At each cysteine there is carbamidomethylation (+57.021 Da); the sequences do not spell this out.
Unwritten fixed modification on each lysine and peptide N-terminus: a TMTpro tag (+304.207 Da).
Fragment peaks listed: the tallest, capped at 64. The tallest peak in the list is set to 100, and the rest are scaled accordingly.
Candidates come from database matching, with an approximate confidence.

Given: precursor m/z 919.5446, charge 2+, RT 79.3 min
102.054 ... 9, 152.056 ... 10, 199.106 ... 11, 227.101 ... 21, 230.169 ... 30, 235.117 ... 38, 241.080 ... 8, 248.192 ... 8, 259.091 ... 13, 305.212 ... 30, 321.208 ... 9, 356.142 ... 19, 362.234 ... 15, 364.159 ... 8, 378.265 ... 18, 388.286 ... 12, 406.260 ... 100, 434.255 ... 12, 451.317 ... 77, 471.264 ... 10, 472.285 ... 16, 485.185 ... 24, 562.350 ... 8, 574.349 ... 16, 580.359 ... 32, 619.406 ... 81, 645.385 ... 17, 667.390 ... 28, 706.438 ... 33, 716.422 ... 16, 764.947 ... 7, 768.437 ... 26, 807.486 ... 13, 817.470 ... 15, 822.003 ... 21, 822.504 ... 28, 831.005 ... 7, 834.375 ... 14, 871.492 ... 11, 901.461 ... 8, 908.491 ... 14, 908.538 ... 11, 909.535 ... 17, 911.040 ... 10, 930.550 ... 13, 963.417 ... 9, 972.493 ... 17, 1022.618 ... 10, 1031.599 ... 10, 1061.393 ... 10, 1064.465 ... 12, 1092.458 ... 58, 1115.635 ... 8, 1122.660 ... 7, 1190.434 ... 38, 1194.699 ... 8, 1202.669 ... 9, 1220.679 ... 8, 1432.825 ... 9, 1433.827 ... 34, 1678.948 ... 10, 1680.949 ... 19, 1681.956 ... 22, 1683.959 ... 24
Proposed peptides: {"TPAAATLTTSPAK": "secure"}
Chemical formula: C69[13C]14H142N16[15N]4O25; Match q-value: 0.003; Neutral mass: 1837.075 Da
Annotated peaks: 451.32 is y1, 619.41 is y3, 706.44 is y4, 807.49 is y5, 908.54 is y6, 1122.66 is y8, 1432.83 is y12, 406.26 is b1, 574.35 is b3, 645.39 is b4, 716.42 is b5, 817.47 is b6, 930.55 is b7, 1031.60 is b8, 378.27 is a1, 305.21 is intact tag

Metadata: Conditions of this sample: fraction: 1. The enzyme used for digestion was trypsin. Acquired with HCD fragmentation.